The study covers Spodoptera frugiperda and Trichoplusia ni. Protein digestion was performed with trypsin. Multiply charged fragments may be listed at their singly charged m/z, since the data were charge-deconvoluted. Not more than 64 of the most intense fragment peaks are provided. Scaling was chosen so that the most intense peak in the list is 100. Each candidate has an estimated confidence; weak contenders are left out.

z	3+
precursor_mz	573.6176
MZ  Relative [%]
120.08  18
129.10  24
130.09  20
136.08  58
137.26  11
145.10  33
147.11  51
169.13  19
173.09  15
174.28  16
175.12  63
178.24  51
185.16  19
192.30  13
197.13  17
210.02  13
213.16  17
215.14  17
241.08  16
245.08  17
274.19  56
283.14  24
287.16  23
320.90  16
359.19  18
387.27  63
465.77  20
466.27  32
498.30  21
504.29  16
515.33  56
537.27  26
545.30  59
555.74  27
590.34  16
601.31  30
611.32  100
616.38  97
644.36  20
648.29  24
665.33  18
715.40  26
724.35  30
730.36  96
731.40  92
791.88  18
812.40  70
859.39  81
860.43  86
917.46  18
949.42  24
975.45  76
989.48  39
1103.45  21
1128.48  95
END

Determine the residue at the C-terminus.
R, that is, arginine.

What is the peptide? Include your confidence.
AMRELEEEDTQLVR (very high, 99%)

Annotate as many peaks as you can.
  616.38 y5+
  730.36 b6+
  731.40 y6+
  860.43 y7+
  859.39 b7+
  387.27 y3+
  175.12 y1+
  515.33 y4+
  274.19 y2+
  989.48 y8+
  601.31 b5+
  498.30 y4-NH3+
  1103.45 b9+
  185.16 internal-LV-CO
  359.19 b3+
  245.08 internal-ED
  213.16 internal-LV

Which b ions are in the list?
b3, b5, b6, b7 and b9.

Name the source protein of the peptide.
Manganese-transporting ATPase 13A1 (LOC113501493, A0A7E5WCL3, Trichoplusia ni), residues 886 to 899.